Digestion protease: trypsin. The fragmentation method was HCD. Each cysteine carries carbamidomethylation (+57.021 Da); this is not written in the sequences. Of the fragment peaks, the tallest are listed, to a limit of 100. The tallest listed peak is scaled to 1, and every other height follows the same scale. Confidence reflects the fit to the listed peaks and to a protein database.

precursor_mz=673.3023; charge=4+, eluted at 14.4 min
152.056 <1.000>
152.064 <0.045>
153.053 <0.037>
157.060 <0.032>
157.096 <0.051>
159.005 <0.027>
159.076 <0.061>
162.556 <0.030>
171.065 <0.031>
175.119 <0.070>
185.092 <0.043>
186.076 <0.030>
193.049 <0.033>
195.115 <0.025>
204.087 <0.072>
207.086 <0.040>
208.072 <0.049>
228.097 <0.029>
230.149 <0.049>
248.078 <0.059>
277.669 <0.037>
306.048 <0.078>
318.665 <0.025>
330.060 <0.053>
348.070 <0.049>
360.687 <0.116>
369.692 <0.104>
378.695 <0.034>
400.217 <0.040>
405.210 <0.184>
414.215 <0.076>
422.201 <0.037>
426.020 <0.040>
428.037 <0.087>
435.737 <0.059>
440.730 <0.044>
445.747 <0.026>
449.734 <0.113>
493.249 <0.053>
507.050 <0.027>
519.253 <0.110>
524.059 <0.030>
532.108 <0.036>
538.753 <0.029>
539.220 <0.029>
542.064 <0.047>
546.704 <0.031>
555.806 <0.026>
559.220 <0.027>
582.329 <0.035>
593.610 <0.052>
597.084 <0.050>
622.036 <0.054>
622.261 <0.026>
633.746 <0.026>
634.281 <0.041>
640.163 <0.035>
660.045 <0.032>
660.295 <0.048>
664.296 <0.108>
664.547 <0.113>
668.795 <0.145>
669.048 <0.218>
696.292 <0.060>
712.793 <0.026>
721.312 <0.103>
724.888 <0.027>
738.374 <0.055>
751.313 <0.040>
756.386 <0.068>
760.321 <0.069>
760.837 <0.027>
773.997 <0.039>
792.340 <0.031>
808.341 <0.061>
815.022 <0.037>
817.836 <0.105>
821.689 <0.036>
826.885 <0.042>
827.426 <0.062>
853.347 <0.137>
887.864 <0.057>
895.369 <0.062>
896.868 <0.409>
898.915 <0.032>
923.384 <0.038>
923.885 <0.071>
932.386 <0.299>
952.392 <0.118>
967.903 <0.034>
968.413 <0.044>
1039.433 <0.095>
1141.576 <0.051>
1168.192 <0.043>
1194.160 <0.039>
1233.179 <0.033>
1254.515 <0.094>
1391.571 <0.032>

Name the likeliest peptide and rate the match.
TKSPPASSAASADQHSQSGSSSDNTER
Probability correct: 99%

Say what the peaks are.
| m/z | ion |
|---|---|
| 157.096 | SP-CO internal |
| 159.076 | AS internal |
| 175.119 | y1 |
| 185.092 | SP internal |
| 230.149 | b2 |
| 369.692 | b8-H2O 2+ |
| 378.695 | b8 2+ |
| 405.210 | y3 |
| 414.215 | b9 2+ |
| 440.730 | b10-H2O 2+ |
| 449.734 | b10 2+ |
| 493.249 | b11 2+ |
| 519.253 | y4 |
| 582.329 | b6 |
| 634.281 | y5 |
| 668.795 | prec-H2O 4+ |
| 669.048 | prec-NH3 4+ |
| 696.292 | y13 2+ |
| 721.312 | y6 |
| 738.374 | b8-H2O |
| 751.313 | y14-H2O 2+ |
| 756.386 | b8 |
| 760.321 | y14 2+ |
| 808.341 | y7 |
| 817.836 | y15 2+ |
| 827.426 | b9 |
| 853.347 | y16 2+ |
| 887.864 | y17-H2O 2+ |
| 895.369 | y8 |
| 896.868 | y17 2+ |
| 923.384 | y18-H2O 2+ |
| 923.885 | y18-NH3 2+ |
| 932.386 | y18 2+ |
| 952.392 | y9 |
| 967.903 | y19 2+ |
| 968.413 | y19 2+ iso1 |
| 1039.433 | y10 |
| 1254.515 | y12 |
| 1391.571 | y13 |

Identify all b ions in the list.
b2, b6, b8, b9, b10 and b11.

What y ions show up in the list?
y1, y3, y4, y5, y6, y7, y8, y9, y10, y12, y13, y14, y15, y16, y17, y18 and y19.

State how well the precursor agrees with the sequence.
The calculated value is m/z 673.3026, and the resulting error is -0.4 ppm.